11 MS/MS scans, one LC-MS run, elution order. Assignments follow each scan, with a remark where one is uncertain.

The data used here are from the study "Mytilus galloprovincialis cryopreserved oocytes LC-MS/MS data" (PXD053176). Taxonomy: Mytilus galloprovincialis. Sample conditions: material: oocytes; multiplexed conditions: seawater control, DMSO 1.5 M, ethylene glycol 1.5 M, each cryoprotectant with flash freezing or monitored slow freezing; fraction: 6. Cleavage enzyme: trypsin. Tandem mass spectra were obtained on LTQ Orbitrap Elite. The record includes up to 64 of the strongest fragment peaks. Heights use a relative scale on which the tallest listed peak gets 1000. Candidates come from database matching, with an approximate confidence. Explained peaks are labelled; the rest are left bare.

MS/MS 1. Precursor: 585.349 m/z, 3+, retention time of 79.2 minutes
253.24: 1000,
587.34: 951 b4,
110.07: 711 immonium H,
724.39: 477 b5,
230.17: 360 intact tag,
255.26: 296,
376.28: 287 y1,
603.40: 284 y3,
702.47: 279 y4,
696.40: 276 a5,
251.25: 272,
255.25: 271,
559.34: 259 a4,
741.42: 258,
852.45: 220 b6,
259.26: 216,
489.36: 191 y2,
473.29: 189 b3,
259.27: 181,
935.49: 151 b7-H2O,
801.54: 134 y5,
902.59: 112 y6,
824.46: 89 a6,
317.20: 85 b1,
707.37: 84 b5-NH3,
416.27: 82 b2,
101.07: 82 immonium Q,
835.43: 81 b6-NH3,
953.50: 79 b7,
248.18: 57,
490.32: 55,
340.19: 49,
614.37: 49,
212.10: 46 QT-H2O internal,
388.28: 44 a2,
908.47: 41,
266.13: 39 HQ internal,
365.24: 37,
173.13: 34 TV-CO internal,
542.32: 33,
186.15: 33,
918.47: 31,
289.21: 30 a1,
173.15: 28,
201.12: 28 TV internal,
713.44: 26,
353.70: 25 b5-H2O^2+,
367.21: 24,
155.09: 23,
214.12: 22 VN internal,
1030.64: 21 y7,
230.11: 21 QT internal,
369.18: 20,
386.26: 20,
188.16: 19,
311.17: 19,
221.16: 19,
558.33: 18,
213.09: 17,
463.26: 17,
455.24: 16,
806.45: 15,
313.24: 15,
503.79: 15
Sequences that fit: {"[TMT6plex]-SVGNHQTVVNLK[TMT6plex]": "99%"}
Matched intensity: 64%

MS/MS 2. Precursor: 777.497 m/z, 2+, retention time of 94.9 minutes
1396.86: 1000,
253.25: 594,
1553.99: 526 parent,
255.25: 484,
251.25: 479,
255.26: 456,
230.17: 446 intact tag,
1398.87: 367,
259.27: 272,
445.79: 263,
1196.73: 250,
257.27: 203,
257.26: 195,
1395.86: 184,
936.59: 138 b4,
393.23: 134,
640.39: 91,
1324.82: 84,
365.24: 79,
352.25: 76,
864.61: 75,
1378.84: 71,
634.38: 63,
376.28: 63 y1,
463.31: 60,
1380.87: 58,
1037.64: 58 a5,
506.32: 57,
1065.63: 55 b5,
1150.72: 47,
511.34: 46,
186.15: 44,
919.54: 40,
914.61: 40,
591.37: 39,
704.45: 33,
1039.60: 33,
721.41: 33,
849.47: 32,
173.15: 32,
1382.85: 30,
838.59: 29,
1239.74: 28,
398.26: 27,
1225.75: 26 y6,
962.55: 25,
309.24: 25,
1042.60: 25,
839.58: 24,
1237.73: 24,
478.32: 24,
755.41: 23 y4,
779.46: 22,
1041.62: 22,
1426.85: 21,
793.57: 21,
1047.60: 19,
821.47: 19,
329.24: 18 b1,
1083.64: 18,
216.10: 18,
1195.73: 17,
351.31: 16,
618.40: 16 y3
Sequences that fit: {"[TMT6plex]-VLK[TMT6plex]DELK[TMT6plex] with a sodium ion in place of a proton (+21.982 Da) (unlocalised)": "40%"}

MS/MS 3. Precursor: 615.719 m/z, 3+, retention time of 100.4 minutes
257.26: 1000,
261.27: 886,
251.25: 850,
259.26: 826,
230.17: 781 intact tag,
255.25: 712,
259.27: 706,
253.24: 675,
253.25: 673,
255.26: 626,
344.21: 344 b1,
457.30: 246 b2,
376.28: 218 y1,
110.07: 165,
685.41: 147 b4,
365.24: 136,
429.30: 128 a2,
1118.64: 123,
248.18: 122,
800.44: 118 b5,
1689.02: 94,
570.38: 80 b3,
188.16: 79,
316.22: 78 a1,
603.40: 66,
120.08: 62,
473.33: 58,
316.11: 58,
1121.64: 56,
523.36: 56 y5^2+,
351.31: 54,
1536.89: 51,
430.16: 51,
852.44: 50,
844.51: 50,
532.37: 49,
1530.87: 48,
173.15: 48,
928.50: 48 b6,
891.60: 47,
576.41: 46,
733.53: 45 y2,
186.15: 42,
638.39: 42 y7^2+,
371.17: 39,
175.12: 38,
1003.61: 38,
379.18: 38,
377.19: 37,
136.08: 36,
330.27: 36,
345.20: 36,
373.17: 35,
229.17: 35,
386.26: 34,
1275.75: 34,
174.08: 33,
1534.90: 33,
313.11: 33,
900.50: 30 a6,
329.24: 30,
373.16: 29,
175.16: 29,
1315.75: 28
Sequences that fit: {"[TMT6plex]-NIIN[Deamidated]DQALK[TMT6plex]K[TMT6plex]": "90%"}
Matched intensity: 20%

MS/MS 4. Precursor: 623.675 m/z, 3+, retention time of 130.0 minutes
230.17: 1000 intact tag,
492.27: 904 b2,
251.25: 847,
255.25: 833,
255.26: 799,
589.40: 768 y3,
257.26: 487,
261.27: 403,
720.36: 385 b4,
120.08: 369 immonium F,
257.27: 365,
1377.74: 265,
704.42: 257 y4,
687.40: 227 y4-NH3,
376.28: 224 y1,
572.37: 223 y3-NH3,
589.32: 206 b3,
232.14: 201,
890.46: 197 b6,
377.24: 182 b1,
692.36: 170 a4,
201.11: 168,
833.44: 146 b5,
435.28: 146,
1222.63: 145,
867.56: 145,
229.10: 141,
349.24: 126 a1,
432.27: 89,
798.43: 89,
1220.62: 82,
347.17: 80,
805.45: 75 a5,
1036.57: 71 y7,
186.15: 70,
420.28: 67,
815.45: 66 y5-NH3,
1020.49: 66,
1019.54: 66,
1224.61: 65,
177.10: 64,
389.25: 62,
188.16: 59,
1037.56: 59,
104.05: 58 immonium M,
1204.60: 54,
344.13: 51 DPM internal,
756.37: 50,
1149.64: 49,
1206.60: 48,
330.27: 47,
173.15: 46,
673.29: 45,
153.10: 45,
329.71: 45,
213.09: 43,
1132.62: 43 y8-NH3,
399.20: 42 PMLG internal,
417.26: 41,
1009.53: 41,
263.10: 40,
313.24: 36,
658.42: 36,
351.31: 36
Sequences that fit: {"[TMT6plex]-FDPMLGFQN[Deamidated]GRK[TMT6plex]": "99%"}
Matched intensity: 47%; From protein: NADH dehydrogenase [ubiquinone] 1 beta subcomplex subunit 7 (MGAL_10B074610, A0A8B6F5Y0); Residues: 28-39

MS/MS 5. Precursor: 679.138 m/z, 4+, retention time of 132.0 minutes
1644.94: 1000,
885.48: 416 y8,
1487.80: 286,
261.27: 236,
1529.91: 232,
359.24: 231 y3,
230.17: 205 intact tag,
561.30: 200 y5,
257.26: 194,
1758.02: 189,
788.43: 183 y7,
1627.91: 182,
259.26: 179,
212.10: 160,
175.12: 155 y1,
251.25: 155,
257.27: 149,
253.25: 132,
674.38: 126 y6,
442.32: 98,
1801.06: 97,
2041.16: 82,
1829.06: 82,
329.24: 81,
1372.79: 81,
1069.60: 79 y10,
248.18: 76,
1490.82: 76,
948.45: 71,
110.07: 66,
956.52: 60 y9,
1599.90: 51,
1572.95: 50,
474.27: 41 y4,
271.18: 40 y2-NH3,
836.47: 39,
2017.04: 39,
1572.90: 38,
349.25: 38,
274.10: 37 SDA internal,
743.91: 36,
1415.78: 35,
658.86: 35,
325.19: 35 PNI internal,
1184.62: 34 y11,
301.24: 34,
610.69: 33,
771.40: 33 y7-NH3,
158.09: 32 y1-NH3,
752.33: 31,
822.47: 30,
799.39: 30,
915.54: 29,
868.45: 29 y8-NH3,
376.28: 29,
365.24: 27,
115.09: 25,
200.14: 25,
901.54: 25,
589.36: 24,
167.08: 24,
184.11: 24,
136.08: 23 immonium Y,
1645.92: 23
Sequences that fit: {"[TMT6plex]-ARVIVRPVYEDDLAPNISDALR picked at isotope +2": "90%"}
Matched intensity: 30%; From protein: Uncharacterized protein (MGAL_10B021921, A0A8B6EXQ9); Residues: 204-225

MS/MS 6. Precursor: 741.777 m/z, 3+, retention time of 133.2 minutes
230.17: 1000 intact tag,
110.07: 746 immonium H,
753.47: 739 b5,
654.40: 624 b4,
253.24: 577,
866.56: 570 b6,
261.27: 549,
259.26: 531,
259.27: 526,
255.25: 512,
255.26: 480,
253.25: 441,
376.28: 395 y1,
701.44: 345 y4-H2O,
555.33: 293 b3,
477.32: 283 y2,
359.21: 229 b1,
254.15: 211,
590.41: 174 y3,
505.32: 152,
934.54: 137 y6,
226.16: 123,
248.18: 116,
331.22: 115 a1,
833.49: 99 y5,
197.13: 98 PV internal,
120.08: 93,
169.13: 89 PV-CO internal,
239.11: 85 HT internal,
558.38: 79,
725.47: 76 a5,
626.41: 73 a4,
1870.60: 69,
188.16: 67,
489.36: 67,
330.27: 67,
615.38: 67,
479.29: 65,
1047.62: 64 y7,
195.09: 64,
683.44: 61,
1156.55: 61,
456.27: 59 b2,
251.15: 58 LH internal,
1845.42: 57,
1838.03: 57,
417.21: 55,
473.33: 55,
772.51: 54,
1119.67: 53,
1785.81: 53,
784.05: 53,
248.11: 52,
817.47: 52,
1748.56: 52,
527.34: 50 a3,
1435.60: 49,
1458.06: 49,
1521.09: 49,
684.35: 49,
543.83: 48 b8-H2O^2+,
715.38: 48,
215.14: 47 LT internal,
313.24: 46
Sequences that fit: {"[TMT6plex]-EPVVVLHTALTNEITK[TMT6plex] picked at isotope +1": "99%"}
Matched intensity: 53%; From protein: Malonyl-CoA decarboxylase (MGAL_10B015072, A0A8B6FVY9); Residues: 229-244

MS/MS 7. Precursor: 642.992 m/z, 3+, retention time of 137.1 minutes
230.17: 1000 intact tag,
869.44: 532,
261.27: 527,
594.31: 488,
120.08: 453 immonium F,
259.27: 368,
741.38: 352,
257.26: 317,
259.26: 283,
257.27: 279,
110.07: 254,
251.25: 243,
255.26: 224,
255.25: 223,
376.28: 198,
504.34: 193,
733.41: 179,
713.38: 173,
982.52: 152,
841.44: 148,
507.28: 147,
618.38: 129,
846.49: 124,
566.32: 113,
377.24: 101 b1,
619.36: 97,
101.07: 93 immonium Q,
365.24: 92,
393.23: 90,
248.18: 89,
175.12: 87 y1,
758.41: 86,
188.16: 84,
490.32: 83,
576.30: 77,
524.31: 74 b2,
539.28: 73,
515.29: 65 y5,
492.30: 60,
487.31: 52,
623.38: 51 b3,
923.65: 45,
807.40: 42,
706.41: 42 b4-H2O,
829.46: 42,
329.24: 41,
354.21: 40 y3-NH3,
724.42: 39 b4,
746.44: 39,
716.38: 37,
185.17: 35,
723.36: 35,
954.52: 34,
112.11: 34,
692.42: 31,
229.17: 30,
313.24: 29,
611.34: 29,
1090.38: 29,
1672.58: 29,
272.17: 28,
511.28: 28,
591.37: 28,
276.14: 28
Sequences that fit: {"[TMT6plex]-FFVTVQAC[Carbamidomethyl]DN[Deamidated]GSPVR": "25%", "[TMT6plex]-FFVTVQ[Deamidated]AC[Carbamidomethyl]DNGSPVR": "5%"}

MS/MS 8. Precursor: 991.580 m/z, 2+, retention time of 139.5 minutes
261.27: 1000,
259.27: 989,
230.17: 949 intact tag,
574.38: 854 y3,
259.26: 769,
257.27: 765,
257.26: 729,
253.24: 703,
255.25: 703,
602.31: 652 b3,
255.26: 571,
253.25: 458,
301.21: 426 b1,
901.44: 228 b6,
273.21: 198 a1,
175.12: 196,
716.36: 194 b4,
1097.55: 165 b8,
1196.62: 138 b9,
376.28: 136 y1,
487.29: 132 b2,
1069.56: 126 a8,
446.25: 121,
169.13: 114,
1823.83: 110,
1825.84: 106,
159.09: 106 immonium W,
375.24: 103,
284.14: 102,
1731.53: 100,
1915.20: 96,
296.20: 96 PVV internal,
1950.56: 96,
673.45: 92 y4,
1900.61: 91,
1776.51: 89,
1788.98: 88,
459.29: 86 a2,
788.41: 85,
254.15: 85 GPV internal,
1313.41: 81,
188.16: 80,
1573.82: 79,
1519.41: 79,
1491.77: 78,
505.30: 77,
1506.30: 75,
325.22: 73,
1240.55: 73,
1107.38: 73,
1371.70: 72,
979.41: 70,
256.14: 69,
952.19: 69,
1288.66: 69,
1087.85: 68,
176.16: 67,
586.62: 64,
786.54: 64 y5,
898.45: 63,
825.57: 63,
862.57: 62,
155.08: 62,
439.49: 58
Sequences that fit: {"[TMT6plex]-AWN[Deamidated]NQGPVVIVPTK[TMT6plex]": "98%"}
Matched intensity: 33%; From protein: phosphoenolpyruvate mutase (MGAL_10B037203, A0A8B6HP01); Residues: 239-252

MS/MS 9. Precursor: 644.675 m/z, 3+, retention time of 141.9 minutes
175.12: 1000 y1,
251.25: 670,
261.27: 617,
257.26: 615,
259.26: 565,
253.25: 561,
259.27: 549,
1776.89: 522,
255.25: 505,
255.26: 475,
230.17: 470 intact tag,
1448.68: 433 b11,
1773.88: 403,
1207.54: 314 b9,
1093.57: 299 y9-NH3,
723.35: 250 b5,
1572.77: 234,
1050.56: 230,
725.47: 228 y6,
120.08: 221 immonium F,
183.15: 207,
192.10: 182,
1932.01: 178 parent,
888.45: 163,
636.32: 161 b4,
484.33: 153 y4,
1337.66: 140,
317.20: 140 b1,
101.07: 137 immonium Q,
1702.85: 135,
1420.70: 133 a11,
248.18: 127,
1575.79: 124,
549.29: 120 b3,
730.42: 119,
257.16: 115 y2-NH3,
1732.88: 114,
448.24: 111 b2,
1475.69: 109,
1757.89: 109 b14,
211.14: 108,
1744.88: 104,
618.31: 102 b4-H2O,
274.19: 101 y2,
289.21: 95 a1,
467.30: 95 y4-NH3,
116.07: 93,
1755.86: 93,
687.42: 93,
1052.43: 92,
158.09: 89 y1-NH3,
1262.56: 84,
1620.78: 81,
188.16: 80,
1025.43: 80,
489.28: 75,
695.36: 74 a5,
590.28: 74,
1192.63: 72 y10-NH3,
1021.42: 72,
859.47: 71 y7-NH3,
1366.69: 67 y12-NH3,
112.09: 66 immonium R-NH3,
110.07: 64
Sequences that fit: {"[TMT6plex]-SMTSSVSFELQPIVR with a sodium ion in place of a proton (+21.982 Da); the site is not settled": "90%"}

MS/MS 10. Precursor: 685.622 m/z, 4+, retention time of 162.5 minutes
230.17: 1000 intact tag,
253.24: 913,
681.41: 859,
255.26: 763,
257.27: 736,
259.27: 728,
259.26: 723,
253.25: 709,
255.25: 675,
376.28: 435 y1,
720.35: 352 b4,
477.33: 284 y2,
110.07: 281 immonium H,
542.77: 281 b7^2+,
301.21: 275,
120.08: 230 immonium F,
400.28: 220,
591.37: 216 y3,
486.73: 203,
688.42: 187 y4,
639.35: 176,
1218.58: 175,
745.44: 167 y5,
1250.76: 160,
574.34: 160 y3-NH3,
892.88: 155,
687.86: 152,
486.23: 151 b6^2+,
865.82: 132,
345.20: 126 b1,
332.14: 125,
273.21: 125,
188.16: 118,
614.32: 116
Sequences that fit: {"[TMT6plex]-N[Deamidated]NFNHNIWIVIGDNLGPNTK[TMT6plex]": "75%", "[TMT6plex]-NNFN[Deamidated]HNIWIVIGDNLGPNTK[TMT6plex]": "10%"}
From protein: Uncharacterized protein (MGAL_10B058600, A0A8B6F3H4); Residues: 421-440

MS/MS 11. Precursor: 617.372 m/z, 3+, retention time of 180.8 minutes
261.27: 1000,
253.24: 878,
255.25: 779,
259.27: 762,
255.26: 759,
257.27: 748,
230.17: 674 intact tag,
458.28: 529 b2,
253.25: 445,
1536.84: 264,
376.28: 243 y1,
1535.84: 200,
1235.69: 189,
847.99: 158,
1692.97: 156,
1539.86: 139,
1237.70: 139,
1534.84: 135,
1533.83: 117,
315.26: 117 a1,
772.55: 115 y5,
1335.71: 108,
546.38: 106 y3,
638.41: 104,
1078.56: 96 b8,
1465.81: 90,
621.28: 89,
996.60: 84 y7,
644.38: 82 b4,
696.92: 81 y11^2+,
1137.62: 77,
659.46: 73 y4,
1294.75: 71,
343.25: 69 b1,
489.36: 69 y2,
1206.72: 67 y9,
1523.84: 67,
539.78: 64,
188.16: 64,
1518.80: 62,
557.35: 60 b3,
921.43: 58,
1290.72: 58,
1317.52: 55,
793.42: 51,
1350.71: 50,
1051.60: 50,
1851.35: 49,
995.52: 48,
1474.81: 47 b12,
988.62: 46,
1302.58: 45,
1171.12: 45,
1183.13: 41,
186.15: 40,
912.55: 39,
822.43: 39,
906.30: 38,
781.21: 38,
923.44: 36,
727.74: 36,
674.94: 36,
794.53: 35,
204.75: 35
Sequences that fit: {"[TMT6plex]-LDVSPISDIIGIK[TMT6plex] with a sodium ion in place of a proton (+21.982 Da) (unlocalised)": "90%"}
From protein: Electron transfer flavoprotein subunit alpha (MGAL_10B018844, A0A8B6GN87); Residues: 129-141